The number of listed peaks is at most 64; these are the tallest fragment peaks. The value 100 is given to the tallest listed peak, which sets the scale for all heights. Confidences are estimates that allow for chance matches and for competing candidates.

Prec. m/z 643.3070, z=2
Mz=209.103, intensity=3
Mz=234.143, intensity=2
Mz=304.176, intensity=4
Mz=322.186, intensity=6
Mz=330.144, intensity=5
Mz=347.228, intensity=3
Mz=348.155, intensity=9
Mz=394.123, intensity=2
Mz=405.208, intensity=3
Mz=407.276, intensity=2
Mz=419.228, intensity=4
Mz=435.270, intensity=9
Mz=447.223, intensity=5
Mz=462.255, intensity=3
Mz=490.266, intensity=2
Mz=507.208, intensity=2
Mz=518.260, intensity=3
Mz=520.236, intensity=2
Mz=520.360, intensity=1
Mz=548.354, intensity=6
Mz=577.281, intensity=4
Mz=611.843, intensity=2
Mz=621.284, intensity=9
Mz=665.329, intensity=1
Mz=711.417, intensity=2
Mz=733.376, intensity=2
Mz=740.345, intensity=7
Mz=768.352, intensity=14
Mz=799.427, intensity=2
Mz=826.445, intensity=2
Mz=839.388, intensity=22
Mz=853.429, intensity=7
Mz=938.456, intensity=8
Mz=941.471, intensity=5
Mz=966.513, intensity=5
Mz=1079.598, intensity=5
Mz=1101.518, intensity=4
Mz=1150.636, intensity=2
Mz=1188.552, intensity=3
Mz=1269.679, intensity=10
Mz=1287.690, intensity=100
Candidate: unidentified
Observed mass: 1284.599 Da

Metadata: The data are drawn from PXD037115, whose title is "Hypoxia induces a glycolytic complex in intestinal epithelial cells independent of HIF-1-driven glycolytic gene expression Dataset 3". Organism(s): Homo sapiens. The study asks how hypoxia promotes glycolysis beyond HIF-1-driven transcription of glycolytic enzymes. Rate-limiting glycolytic enzymes were immunoprecipitated from Caco-2 intestinal epithelial cells kept in normoxia or hypoxia (1% O2), and their interactomes were analysed by mass spectrometry. Conditions of this sample: strain: Caco-2; material: cells. Proteins were cut into peptides with trypsin. Tandem mass spectra were obtained on Q Exactive. Processing: isotope clusters collapsed and converted to charge 1; other peaks left as measured.